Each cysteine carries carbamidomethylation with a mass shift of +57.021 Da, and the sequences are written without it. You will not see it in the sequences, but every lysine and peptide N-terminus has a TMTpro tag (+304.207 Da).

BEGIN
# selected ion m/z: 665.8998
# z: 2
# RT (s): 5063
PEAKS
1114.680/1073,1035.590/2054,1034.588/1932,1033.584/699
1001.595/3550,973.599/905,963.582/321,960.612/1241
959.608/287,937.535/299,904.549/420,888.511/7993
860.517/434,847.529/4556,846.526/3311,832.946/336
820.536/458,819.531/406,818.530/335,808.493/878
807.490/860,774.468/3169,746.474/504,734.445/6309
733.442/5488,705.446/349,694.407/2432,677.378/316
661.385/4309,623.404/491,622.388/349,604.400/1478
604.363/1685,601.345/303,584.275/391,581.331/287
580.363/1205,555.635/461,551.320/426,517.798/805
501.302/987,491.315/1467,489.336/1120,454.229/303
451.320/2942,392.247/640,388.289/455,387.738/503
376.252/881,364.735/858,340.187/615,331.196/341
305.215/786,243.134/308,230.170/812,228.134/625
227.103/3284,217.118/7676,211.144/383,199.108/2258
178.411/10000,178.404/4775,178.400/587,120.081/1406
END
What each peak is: 199.108 -> y2-H2O | 217.118 -> y2 | 305.215 -> tag ion | 376.252 -> b1 | 489.336 -> b2 | 604.363 -> b3 | 661.385 -> b4 | 746.474 -> a5 | 774.468 -> b5 | 860.517 -> a6 | 888.511 -> b6 | 937.535 -> y9-H2O | 973.599 -> a7 | 1001.595 -> b7 | 1114.680 -> b8
Leading candidate: AIDGLNLLPT [confident]
PTMs: only the fixed ones | Calculated mass: 1329.7829 Da | Precursor mass error: +1.6 ppm | Intensity explained: 34% | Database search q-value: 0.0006 | Source protein: N-acetylgalactosamine-6-sulfatase (GALNS, P34059) | Residues: 362-371 | Species: Homo sapiens | Peptide ends: one end was not made by the enzyme | Residues whose order the peaks leave open: P9-T10

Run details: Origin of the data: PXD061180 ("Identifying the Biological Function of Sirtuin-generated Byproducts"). The origin of the sample is Homo sapiens. Conditions of this sample: strain: HCT116; material: cell lysate; extract: soluble fraction after 48-58 °C heat gradient; multiplexed treatments: water control, O-acetyl-ADP-ribose, ADP-ribose, nicotinamide, NAD, AMP (1 mM each). Digestion enzyme: trypsin. Instrument and fragmentation method: Orbitrap Fusion Lumos, HCD.